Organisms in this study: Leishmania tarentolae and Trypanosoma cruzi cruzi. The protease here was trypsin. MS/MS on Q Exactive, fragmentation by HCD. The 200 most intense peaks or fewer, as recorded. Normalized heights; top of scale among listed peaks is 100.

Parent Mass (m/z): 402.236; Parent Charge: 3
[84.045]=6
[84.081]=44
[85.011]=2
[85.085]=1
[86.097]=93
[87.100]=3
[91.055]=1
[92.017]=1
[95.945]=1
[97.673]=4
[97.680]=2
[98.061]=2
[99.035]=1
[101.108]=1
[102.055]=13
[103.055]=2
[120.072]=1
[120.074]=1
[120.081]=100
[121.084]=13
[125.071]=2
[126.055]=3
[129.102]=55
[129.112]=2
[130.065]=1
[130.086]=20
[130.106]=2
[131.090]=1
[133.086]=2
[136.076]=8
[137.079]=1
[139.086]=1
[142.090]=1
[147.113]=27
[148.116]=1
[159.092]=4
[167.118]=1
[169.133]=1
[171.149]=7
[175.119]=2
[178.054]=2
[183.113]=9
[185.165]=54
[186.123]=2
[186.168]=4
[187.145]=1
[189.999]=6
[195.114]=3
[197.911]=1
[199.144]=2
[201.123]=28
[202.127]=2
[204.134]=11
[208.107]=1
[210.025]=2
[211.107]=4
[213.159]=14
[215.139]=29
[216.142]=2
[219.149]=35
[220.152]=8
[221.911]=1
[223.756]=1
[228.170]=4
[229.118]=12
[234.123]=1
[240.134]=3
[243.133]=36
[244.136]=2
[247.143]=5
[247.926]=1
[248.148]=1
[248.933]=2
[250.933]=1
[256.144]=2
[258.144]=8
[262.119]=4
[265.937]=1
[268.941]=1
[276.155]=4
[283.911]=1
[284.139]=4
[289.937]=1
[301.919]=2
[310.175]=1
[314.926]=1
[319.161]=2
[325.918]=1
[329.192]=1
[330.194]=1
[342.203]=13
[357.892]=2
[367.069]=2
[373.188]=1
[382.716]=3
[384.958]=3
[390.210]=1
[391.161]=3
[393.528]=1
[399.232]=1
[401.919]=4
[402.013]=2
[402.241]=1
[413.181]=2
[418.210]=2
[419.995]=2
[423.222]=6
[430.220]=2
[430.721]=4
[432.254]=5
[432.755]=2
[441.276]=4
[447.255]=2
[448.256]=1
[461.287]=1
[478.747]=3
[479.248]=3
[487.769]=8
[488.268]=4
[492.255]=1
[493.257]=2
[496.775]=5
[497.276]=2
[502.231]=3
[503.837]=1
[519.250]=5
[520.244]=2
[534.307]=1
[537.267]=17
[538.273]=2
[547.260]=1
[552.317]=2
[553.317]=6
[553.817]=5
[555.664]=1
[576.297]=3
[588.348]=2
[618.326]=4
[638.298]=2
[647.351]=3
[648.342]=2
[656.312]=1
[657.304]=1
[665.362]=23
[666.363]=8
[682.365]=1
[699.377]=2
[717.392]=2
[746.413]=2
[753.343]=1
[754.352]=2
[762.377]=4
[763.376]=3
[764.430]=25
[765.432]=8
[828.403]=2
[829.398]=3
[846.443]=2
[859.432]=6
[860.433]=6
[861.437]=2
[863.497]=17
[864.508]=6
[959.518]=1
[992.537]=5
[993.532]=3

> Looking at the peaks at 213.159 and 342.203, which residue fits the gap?
The residue mass of glutamate (E) is 129.043, which matches the gap of 129.044.

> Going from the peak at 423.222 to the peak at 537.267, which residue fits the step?
Observed difference: 114.045. Matching residue: asparagine (N). Residue mass: 114.043.

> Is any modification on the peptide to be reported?
No modification to report.

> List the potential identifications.
VLEVVKNFEK [0.99]

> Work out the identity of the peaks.
immonium E-18: 84.045
immonium K-17: 84.081
immonium K-17+i: 85.085
immonium L/I: 86.097
immonium L/I+i: 87.100
immonium K: 101.108
immonium E: 102.055
immonium F: 120.081
immonium F+i: 121.084
y1-18: 129.102
y1-17: 130.086
y1-17+i: 131.090
y1: 147.113
y1+i: 148.116
int VV-28: 171.149
a2: 185.165
a2+i: 186.168
int VV: 199.144
int EV-28: 201.123
int EV-28+i: 202.127
int EV-18: 211.107
b2: 213.159
int LE-28: 215.139
int LE-28+i: 216.142
int VK: 228.170
int EV: 229.118
int NF-28: 234.123
int LE: 243.133
int LE+i: 244.136
y2-18: 258.144
int NF: 262.119
y2: 276.155
b3: 342.203
y6(2+): 382.716
int KNF: 390.210
int NFE: 391.161
y3: 423.222
y7(2+): 432.254
y7(2+)+i: 432.755
y8-18(2+): 487.769
y8-18(2+)+i: 488.268
y8(2+): 496.775
y8(2+)+i: 497.276
y4-18: 519.250
y4-17: 520.244
y4: 537.267
y4+i: 538.273
y9(2+): 553.317
y9(2+)+i: 553.817
y5-18: 647.351
y5-17: 648.342
y5: 665.362
y5+i: 666.363
y6-18: 746.413
y6: 764.430
y6+i: 765.432
y7: 863.497
y7+i: 864.508
y8: 992.537
y8+i: 993.532
Likely co-fragmented peptide: FVPPWEKDGK, charge 3, m/z 401.55; its peaks: y2 204.134, b2 247.143, y3 319.161, y4 447.255, y5 576.297, y6 762.377, y7 859.432